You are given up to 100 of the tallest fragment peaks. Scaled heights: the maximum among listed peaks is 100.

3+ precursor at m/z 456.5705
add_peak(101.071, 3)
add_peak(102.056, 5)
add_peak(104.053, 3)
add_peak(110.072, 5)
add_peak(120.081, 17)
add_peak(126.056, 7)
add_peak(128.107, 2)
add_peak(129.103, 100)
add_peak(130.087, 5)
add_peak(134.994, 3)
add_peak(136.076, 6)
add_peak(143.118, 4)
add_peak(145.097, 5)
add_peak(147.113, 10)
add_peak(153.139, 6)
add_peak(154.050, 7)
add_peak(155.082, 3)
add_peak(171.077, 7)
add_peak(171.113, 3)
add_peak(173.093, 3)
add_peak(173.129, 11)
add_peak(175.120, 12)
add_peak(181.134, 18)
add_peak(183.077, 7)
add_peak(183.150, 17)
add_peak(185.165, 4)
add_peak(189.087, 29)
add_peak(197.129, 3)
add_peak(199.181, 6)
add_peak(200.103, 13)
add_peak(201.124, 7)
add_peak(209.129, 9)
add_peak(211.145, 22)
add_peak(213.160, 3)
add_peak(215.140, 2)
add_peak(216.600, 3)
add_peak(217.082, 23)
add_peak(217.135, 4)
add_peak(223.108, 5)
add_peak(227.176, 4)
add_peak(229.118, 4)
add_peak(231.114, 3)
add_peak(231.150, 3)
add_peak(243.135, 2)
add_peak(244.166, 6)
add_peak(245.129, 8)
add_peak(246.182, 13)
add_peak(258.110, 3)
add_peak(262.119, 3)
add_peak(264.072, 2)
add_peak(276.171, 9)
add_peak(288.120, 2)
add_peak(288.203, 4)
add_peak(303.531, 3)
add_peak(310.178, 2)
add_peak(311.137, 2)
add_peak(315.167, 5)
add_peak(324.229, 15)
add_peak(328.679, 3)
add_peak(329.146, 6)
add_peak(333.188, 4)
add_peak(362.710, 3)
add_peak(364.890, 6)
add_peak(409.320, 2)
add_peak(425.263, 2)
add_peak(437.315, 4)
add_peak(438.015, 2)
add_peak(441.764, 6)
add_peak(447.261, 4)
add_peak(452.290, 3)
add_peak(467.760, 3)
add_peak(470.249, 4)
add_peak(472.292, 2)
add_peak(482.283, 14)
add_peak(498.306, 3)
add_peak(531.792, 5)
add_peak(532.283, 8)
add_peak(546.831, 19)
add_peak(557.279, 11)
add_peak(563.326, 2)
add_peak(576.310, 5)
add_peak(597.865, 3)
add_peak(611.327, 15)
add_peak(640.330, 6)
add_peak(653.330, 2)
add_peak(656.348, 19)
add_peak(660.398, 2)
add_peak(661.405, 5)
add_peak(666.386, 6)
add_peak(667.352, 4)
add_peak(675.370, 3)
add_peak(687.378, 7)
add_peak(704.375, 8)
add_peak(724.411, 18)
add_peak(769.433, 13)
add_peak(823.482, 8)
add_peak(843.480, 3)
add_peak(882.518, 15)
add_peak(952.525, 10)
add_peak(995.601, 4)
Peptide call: SEAQEVLEGHLR - very strong
Modifications: none
Chemical formula: C57H94N18O21
Calculated mass: 1366.6841 Da
Mass error: +4.1 ppm
Bond coverage: 10 of 11
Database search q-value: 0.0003
Source protein: Flotillin family protein (KB449_15910, A0ABT6TI35)
Order taken from the database: S1-E2
Annotation: 189.087 is a2 | 217.082 is b2 | 724.411 is y6 | 611.327 is y5 | 482.283 is y4 | 175.120 is y1 | 952.525 is y8 | 823.482 is y7 | 532.283 is y9-NH3 2+ | 329.146 is int EAQ | 102.056 is imm E | 576.310 is y10 2+ | 110.072 is imm H | 531.792 is y9-H2O 2+ | 288.203 is y2 | 467.760 is y8-H2O 2+ | 362.710 is y6 2+ | 101.071 is imm Q | 288.120 is b3 | 311.137 is int EAQ-H2O | 425.263 is y3

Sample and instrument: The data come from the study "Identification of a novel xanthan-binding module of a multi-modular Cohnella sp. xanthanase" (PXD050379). Sample from Cohnella sp. The proteins were cleaved with trypsin. Acquired on Q Exactive HF with HCD.